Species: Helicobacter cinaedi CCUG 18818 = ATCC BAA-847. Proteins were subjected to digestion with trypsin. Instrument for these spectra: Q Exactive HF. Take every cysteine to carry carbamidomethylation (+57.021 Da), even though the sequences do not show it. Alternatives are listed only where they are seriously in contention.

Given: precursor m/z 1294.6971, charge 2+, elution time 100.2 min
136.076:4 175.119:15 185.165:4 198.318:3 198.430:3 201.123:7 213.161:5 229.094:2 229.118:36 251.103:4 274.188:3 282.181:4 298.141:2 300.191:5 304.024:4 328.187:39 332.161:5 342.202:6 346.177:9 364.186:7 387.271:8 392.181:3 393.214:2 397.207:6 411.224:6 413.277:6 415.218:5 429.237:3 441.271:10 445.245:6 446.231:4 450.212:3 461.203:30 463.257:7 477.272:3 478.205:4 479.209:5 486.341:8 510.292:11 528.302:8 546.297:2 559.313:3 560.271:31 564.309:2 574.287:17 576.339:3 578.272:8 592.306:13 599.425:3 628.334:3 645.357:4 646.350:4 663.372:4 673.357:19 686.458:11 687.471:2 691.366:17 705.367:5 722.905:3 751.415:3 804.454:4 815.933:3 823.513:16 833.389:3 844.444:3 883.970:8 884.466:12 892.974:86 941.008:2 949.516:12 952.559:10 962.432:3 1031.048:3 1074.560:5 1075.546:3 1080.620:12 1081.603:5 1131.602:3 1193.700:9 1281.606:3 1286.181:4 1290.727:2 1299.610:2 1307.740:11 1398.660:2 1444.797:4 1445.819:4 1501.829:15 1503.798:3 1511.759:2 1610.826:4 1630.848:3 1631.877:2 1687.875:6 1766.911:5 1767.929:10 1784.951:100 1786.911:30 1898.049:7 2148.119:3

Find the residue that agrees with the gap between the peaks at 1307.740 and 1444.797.
A difference of 137.057 is observed; it matches histidine (H), residue mass 137.059.

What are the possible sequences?
VEVISYIPGEGHNLQEHSIVLVR (99%)

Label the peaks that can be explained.
175.119,y1
274.188,y2
387.271,y3
486.341,y4
599.425,y5
686.458,y6
823.513,y7
952.559,y8
1080.620,y9
1193.700,y10
1307.740,y11
1444.797,y12
722.905,y12++
1501.829,y13
751.415,y13++
815.933,y14++
1687.875,y15
844.444,y15++
1784.951,y16
892.974,y16++
949.516,y17++
1031.048,y18++
2148.119,y19
1074.560,y19++
229.118,b2
328.187,b3
441.271,b4
528.302,b5
691.366,b6
804.454,b7
1290.727,y11-NH3
1766.911,y16-H2O
1767.929,y16-NH3
883.970,y16-H2O++
884.466,y16-NH3++
941.008,y17-NH3++
510.292,b5-H2O
673.357,b6-H2O
201.123,a2
300.191,a3
413.277,a4
663.372,a6
1286.181,prec-NH3++
185.165,internal-VI-CO
213.161,internal-VI
251.103,internal-SY
342.202,internal-EVI
346.177,internal-ISY-H2O
364.186,internal-ISY
397.207,internal-IPGE
429.237,internal-EVIS
463.257,internal-VISY
477.272,internal-ISYI
478.205,internal-PGEGH
136.076,Y immonium